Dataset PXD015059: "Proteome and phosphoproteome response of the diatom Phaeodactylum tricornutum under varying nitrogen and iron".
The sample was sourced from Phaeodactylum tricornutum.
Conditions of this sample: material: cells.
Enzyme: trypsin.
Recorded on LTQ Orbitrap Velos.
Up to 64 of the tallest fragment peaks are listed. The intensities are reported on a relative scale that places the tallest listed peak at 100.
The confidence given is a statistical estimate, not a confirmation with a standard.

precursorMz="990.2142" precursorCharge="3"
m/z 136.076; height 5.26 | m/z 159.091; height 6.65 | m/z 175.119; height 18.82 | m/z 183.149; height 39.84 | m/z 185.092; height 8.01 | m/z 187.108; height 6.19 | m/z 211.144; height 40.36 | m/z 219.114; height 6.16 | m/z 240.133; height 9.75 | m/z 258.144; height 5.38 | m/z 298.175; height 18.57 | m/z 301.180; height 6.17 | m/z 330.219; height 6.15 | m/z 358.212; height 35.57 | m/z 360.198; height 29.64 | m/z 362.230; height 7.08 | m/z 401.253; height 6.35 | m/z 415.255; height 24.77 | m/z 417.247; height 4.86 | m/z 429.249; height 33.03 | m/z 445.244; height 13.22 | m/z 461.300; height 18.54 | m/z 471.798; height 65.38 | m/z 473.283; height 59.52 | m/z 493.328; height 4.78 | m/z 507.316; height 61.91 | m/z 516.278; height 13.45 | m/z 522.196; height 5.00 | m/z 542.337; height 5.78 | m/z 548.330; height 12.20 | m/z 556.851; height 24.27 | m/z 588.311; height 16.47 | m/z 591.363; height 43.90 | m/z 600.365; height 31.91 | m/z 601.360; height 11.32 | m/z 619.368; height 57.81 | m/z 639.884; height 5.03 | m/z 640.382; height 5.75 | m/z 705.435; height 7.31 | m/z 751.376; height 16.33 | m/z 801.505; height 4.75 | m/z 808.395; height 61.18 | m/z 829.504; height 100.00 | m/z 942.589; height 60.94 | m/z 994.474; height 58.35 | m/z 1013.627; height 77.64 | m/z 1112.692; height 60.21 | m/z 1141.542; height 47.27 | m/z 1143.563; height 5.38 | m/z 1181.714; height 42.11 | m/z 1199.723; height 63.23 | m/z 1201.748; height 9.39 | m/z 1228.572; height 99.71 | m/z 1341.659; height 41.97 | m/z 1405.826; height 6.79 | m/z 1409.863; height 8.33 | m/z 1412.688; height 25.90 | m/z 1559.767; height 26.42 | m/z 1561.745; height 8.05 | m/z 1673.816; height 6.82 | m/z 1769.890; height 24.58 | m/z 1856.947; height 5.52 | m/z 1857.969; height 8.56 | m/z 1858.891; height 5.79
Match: (+304.21)-GVSAPLLAVSPIFAISFWGYDIGQR
Assignment confidence: firm
Could also be: -
Chemical formula: C134[13C]7H214N33[15N]O36
Theoretical neutral mass: 2967.6165 Da
From protein: Uncharacterized protein (PTTT1_LOCUS48134, A0A8J9TD85)
Protein's organism: Phaeodactylum tricornutum
Precursor neutral mass: 2967.621 Da
Order taken from the database: P5-L6, P11-I12, G23-Q24
Identified fragments: 136.08 -> immonium Y, 159.09 -> immonium W, 175.12 -> y1, 183.15 -> int PL-CO, 185.09 -> int SP, 187.11 -> int VS, 211.14 -> int PL, 219.11 -> int FA, 240.13 -> int VSA-H2O, 258.14 -> int VSA, 298.18 -> int SPI, 358.21 -> int PIF, 360.20 -> y3, 362.23 -> b1, 429.25 -> int PIFA, 445.24 -> int SPIF, 461.30 -> b2, 473.28 -> y4, 522.20 -> int WGYD, 548.33 -> b3, 588.31 -> y5, 601.36 -> b4-H2O, 619.37 -> b4, 751.38 -> y6, 808.40 -> y7, 829.50 -> b6, 942.59 -> b7, 994.47 -> y8, 1013.63 -> b8, 1112.69 -> b9, 1141.54 -> y9, 1181.71 -> b10-H2O, 1199.72 -> b10, 1228.57 -> y10, 1341.66 -> y11, 1409.86 -> b12, 1412.69 -> y12, 1559.77 -> y13, 1769.89 -> y15, 1856.95 -> y16